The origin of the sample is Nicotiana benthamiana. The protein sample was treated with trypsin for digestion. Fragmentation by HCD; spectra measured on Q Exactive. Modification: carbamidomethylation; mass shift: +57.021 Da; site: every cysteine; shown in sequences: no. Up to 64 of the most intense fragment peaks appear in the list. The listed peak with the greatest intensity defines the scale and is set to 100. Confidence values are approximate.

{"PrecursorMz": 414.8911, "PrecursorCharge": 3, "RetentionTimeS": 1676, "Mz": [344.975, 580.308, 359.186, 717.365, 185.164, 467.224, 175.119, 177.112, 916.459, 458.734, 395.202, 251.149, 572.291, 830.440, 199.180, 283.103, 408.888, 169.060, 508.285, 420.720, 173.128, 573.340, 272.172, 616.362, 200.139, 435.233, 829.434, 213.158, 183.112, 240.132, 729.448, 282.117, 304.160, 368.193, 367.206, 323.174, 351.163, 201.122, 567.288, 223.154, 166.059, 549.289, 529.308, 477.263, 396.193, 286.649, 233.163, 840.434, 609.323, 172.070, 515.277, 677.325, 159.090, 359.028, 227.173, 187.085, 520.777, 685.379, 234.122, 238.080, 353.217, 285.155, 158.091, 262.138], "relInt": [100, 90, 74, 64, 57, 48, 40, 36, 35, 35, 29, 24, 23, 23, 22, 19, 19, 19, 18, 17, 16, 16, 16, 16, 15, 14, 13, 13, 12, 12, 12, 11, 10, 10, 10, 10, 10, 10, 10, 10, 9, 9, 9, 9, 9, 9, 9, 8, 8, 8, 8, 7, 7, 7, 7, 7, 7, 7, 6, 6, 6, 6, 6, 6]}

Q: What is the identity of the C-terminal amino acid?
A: It is arginine (R).

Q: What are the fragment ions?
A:
580.308: y4
359.186: y5++
717.365: y5
467.224: y3
175.119: y1
395.202: b4-H2O
251.149: int. IH
830.440: y6
199.180: int. II-CO
283.103: b3-NH3
408.888: precursor-H2O+++
169.060: b2-NH3
508.285: b5-H2O
282.117: b3-H2O
304.160: y2
323.174: b6-H2O++
223.154: int. IH-CO
549.289: y9-NH3++
172.070: int. GN
227.173: int. II
520.777: y8-NH3++
285.155: int. GNI
158.091: a2

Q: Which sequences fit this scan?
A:
1) QGNIIHLYER [99%]